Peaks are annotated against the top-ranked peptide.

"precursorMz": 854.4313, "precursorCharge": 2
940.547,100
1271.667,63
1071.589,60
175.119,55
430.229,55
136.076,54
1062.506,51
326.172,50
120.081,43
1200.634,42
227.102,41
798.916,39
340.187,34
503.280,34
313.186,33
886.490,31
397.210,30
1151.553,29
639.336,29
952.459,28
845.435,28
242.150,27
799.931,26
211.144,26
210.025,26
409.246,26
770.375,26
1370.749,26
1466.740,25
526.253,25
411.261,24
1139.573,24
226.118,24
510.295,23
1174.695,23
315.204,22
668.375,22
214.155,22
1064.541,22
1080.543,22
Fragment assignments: 430.229: y4; 1062.506: y10-H2O; 120.081: imm F; 313.186: b3; 1151.553: y11; 952.459: y9; 845.435: prec-H2O++; 242.150: b2; 409.246: b4-NH3; 214.155: a2
Candidates:
  QLALMAQGFNGFPADK, 90%
Modifications: none | Molecular formula: C77H118N20O22S | Theoretical neutral mass: 1706.8450 Da | Explained intensity: 25% | Bonds covered: 5 of 15 | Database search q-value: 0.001 | Order not fixed by the main ion series: Q1-L2, L4-M5, A6-Q7, G8-F12, P13-K16

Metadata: Source species: Synechocystis sp. PCC 6803 substr. GT-S. Enzymatic digestion was performed using trypsin. Spectra were acquired on Q Exactive HF.